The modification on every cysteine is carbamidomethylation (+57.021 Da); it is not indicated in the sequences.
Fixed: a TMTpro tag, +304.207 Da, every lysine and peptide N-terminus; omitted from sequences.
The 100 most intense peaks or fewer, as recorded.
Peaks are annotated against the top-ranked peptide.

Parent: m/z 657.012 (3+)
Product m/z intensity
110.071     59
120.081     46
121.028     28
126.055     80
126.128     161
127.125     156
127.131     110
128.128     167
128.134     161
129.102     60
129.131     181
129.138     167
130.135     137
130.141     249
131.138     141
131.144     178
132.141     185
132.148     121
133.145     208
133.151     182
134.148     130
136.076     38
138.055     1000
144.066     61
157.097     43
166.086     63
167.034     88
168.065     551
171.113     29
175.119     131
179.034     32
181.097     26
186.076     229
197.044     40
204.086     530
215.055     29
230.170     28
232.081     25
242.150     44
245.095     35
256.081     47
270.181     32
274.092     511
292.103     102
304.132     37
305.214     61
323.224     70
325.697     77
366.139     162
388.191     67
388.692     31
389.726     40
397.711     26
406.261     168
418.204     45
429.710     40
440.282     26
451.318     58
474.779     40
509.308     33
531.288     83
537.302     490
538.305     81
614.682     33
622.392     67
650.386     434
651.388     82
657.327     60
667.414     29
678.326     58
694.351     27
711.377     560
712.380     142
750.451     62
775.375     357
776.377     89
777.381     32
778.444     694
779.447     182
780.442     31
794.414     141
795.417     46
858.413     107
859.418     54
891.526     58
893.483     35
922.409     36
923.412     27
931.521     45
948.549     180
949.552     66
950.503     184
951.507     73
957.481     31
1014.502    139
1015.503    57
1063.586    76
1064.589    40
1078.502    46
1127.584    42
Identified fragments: 126.128: reporter, 127.125: reporter, 127.131: reporter, 128.128: reporter, 128.134: reporter, 129.131: reporter, 129.138: reporter, 130.135: reporter, 130.141: reporter, 131.138: reporter, 131.144: reporter, 132.141: reporter, 132.148: reporter, 133.145: reporter, 133.151: reporter, 134.148: reporter, 175.119: y_1, 270.181: int IGV, 304.132: int GVM[Oxidation], 305.214: intact tag, 388.191: y_6(2+), 388.692: y_6(2+) 13C, 406.261: b_1, 418.204: y_3, 509.308: a_2, 531.288: y_4, 537.302: b_2, 538.305: b_2 13C, 622.392: a_3, 650.386: b_3, 651.388: b_3 13C, 678.326: y_5, 711.377: y_6-CH4SO, 712.380: y_6-CH4SO 13C, 750.451: a_4, 775.375: y_6, 776.377: y_6 13C, 777.381: y_6 13C2, 778.444: b_4, 779.447: b_4 13C, 858.413: y_7-CH4SO, 859.418: y_7-CH4SO 13C, 891.526: b_5, 922.409: y_7, 923.412: y_7 13C, 931.521: b_6-NH3, 948.549: b_6, 949.552: b_6 13C, 957.481: y_8-CH4SO, 1014.502: y_9-CH4SO, 1015.503: y_9-CH4SO 13C, 1078.502: y_9, 1127.584: y_10-CH4SO
Proposed peptide: TMLQIGVM[Oxidation]PM[Oxidation]LNER - very high, 99%
Modifications: oxidation on M8 and oxidation on M10; Calculated monoisotopic mass: 1968.0167 Da; Intensity explained: 59%; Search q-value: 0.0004; Source protein: Phospholipid transfer protein (PLTP, P55058); Residues: 416-429; Taxon: Homo sapiens

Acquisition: Organism: Homo sapiens. Enzyme used for proteolysis: trypsin. Peptides were fragmented with HCD and the spectra were recorded on Orbitrap Exploris 480.